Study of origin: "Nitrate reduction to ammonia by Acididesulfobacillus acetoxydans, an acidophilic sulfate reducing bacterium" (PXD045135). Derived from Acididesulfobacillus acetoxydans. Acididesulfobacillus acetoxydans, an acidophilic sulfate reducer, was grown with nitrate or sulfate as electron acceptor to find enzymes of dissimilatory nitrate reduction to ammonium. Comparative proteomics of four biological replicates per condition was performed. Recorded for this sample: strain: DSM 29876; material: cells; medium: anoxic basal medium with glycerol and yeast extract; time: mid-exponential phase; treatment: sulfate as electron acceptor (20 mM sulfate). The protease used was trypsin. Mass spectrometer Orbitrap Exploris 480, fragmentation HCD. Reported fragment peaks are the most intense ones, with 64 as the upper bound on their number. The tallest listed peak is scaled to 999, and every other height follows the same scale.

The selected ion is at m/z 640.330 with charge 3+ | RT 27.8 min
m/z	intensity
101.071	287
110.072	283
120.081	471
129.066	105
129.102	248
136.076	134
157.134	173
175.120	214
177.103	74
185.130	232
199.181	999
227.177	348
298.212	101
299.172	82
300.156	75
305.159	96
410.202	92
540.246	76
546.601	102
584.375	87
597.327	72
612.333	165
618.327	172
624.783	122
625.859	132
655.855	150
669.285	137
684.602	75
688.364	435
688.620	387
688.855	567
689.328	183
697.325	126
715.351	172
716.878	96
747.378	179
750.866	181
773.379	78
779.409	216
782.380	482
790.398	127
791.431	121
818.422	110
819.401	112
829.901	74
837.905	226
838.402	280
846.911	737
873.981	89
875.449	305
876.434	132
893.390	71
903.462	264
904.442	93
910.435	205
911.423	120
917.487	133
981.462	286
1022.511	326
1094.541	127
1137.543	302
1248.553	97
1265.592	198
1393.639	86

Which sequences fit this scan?
IIEGIQQDFGAEWRKE
Confidence: 99%

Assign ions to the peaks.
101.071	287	Imm-Q
110.072	283	n/a
120.081	471	Imm-F
129.066	105	internal GA
129.102	248	n/a
136.076	134	n/a
157.134	173	n/a
175.120	214	n/a
177.103	74	n/a
185.130	232	n/a
199.181	999	a2
227.177	348	b2
298.212	101	n/a
299.172	82	internal GIQ
300.156	75	internal IEG
305.159	96	n/a
410.202	92	n/a
540.246	76	n/a
546.601	102	n/a
584.375	87	n/a
597.327	72	n/a
612.333	165	n/a
618.327	172	y4
624.783	122	y10-NH3²⁺
625.859	132	n/a
655.855	150	n/a
669.285	137	n/a
684.602	75	n/a
688.364	435	n/a
688.620	387	n/a
688.855	567	n/a
689.328	183	n/a
697.325	126	y11²⁺
715.351	172	n/a
716.878	96	n/a
747.378	179	y5
750.866	181	n/a
773.379	78	y13-H2O²⁺
779.409	216	n/a
782.380	482	y13²⁺
790.398	127	n/a
791.431	121	n/a
818.422	110	y6
819.401	112	n/a
829.901	74	n/a
837.905	226	y14-H2O²⁺
838.402	280	y14-NH3²⁺
846.911	737	y14²⁺
873.981	89	n/a
875.449	305	y7
876.434	132	n/a
893.390	71	n/a
903.462	264	y15²⁺
904.442	93	n/a
910.435	205	n/a
911.423	120	n/a
917.487	133	n/a
981.462	286	n/a
1022.511	326	y8
1094.541	127	n/a
1137.543	302	y9
1248.553	97	y10-NH3
1265.592	198	y10
1393.639	86	y11